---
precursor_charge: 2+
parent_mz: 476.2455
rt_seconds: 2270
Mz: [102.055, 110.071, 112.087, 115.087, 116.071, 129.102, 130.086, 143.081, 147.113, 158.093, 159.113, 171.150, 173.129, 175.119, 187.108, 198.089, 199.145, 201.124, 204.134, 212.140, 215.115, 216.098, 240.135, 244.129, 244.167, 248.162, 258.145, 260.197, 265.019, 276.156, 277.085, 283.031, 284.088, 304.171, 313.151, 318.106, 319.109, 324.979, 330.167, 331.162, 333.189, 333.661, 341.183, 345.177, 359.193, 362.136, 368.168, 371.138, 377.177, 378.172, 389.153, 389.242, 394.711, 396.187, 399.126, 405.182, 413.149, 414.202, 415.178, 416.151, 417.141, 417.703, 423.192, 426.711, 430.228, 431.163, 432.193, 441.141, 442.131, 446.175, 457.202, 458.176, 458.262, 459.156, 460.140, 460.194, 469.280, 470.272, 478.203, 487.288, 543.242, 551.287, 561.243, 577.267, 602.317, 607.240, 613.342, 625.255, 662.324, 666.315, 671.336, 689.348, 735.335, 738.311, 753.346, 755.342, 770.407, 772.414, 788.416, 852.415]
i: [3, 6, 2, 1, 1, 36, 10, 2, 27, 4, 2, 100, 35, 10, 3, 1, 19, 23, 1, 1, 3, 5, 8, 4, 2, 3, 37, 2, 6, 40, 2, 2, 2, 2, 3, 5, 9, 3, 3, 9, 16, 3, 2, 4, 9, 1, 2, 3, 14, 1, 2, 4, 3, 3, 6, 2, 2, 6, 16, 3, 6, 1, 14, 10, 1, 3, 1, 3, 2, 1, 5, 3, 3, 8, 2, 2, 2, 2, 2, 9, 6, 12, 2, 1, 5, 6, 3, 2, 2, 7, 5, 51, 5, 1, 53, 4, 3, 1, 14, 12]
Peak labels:
y1 +K 147.113
y2 +E 276.156
y3 +M(ox) 423.192
y4 +K 551.287
y5 +D 666.315
y5++ 333.661
y6 +S 753.346
y6++ 377.177
y7 +V 852.415
y7++ 426.711
b2 +VV 199.145
y1-H2O 129.102
y1-NH3 130.086
y2-H2O 258.145
y3-CH4SO 359.193
y3-H2O 405.182
y4-CH4SO 487.288
y5-CH4SO 602.317
y6-CH4SO 689.348
y6-H2O 735.335
y6-CH4SO++ 345.177
y6-H2O++ 368.168
y7-CH4SO 788.416
y7-CH4SO++ 394.711
y7-H2O++ 417.703
a2 171.150
internal VS-CO 159.113
internal VS 187.108
internal DK 244.129
internal M(ox)E 277.085
internal SDK-H2O 313.151
internal SDK 331.162
internal VSDK 430.228
imm E 102.055
Candidate peptides:
  VVSDKM(ox)EK [99%]
Calculated monoisotopic mass: 950.4743 Da
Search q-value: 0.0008
Precursor neutral mass: 950.476 Da
Residues the ladder does not order: none

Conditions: Recorded for this sample: organism: human gut metagenome; material: feces; clinical group: healthy. Peptides were produced with trypsin as the protease. How were the spectra acquired? On orbitrap, using HCD.